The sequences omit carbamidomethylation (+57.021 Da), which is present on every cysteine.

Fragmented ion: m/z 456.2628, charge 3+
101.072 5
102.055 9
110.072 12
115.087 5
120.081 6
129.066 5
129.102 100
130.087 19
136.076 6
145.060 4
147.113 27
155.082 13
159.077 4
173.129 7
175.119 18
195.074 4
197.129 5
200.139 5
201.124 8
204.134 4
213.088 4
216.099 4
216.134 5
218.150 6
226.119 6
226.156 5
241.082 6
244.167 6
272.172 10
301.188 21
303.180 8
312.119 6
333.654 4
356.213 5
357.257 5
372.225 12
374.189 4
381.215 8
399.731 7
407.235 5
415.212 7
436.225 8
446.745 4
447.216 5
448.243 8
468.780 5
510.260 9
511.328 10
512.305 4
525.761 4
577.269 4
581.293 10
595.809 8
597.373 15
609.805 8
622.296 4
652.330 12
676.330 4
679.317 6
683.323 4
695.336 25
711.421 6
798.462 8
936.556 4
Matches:
1. TNKSPEAKPLPGK - 99%
Molecular formula: C60H103N17O19; Theoretical neutral mass: 1365.7616 Da; Precursor mass error: +3.6 ppm; Intensity explained: 35%; Bonds covered: 6 of 12; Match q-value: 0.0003; Observed mass: 1365.767 Da; Order taken from the database: T1-N2, K3-S4, P5-K8, P9-L10
Matched peaks:
101.072 5 none
102.055 9 E immonium
110.072 12 none
115.087 5 none
120.081 6 none
129.066 5 none
129.102 100 y1-H2O
130.087 19 y1-NH3
136.076 6 none
145.060 4 none
147.113 27 y1
155.082 13 none
159.077 4 none
173.129 7 none
175.119 18 none
195.074 4 none
197.129 5 none
200.139 5 none
201.124 8 none
204.134 4 y2
213.088 4 none
216.099 4 b2
216.134 5 none
218.150 6 none
226.119 6 none
226.156 5 none
241.082 6 none
244.167 6 none
272.172 10 none
301.188 21 y3
303.180 8 none
312.119 6 none
333.654 4 none
356.213 5 none
357.257 5 none
372.225 12 none
374.189 4 none
381.215 8 none
399.731 7 none
407.235 5 none
415.212 7 none
436.225 8 none
446.745 4 none
447.216 5 none
448.243 8 none
468.780 5 y9++
510.260 9 none
511.328 10 y5
512.305 4 none
525.761 4 none
577.269 4 none
581.293 10 none
595.809 8 none
597.373 15 none
609.805 8 none
622.296 4 none
652.330 12 none
676.330 4 none
679.317 6 none
683.323 4 none
695.336 25 none
711.421 6 none
798.462 8 none
936.556 4 y9

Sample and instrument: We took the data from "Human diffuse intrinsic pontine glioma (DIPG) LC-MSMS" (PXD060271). The sample was obtained from Homo sapiens. The digesting enzyme was trypsin. Instrument = Q Exactive HF; fragmentation = HCD.